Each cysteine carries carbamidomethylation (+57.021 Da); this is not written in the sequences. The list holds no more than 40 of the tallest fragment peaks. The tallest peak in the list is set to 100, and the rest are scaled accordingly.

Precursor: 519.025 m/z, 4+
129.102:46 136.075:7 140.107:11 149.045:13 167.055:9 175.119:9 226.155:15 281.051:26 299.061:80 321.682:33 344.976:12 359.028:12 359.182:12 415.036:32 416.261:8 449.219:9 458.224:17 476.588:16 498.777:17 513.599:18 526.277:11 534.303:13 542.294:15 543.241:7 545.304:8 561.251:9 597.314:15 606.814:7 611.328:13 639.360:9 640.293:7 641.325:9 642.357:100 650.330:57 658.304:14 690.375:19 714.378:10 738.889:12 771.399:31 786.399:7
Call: HFGK[Propionyl]APGTPHSHTKPYVR, probability 0.40
Peak annotations: 136.075 = Imm-Y | 175.119 = y1 | 526.277 = b4 | 534.303 = y4 | 597.314 = b5 | 611.328 = y10^2 | 738.889 = y13^2

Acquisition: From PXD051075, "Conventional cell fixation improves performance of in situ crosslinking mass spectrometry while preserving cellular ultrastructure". Species listed for the study: Escherichia coli and Homo sapiens. Sample details: strain: A549; material: cells; treatment: no fixation; dose: 1 mM labeling reagent; time: 30 min labeling; medium: Ham's F-12K with 10% FBS. Enzyme used for proteolysis: trypsin. Instrument: Orbitrap Eclipse (fragmentation by HCD).